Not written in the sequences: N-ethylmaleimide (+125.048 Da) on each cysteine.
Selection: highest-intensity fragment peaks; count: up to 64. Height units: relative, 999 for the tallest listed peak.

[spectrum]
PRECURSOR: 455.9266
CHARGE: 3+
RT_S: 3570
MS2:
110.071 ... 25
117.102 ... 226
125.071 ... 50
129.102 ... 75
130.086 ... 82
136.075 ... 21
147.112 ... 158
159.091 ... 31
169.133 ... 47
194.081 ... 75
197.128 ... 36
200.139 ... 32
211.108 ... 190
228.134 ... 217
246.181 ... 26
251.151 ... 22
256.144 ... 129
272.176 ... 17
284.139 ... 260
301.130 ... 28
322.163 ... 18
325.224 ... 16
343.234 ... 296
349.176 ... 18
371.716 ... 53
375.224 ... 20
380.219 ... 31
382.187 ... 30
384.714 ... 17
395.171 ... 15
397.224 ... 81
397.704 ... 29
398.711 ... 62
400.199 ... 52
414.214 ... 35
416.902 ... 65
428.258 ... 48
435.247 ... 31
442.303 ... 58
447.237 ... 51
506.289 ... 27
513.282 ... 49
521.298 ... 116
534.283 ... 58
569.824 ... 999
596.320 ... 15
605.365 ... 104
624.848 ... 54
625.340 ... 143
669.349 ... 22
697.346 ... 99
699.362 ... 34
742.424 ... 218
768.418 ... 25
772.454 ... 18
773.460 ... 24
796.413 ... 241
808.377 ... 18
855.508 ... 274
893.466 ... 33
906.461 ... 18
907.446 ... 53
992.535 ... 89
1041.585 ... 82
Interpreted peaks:
| m/z | ion |
|---|---|
| 147.112 | y1 |
| 246.181 | y2 |
| 343.234 | y3 |
| 442.303 | y4 |
| 605.365 | y5 |
| 742.424 | y6 |
| 371.716 | y6++ |
| 855.508 | y7 |
| 428.258 | y7++ |
| 1041.585 | y8 |
| 521.298 | y8++ |
| 569.824 | y9++ |
| 380.219 | y9+++ |
| 228.134 | b2 |
| 129.102 | y1-H2O |
| 130.086 | y1-NH3 |
| 325.224 | y3-H2O |
| 625.340 | y10-NH3++ |
| 211.108 | b2-NH3 |
| 906.461 | b7-H2O |
| 907.446 | b7-NH3 |
| 200.139 | a2 |
| 169.133 | int(VP-CO) |
| 197.128 | int(VP) |
| 251.151 | int(LH) |
| 256.144 | int(PW-CO) |
| 284.139 | int(PW) |
| 301.130 | int(HY) |
| 397.224 | int(PWL) |
| 400.199 | int(HYV) |
| 414.214 | int(LHY) |
| 513.282 | int(LHYV) |
| 534.283 | int(PWLH) |
| 697.346 | int(PWLHY) |
| 796.413 | int(PWLHYV) |
| 110.071 | imm(H) |
| 136.075 | imm(Y) |
| 159.091 | imm(W) |
Interpretation: VQPWLHYVPVK, very high, 99%
Calculated monoisotopic mass: 1364.7605 Da
Mass error: -1.8 ppm
Explained intensity: 81%
Bonds covered: 9 of 10
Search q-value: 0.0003
Residues whose order the peaks leave open: V1-Q2

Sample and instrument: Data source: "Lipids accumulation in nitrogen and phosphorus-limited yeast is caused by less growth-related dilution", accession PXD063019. Species listed for the study: Yarrowia lipolytica and Rhodotorula toruloides. Experimental condition: strain: IFO0880; material: cells; method: label-free data-dependent acquisition, Orbitrap Fusion Lumos. Proteolytic enzyme: trypsin. Fragmentation = HCD.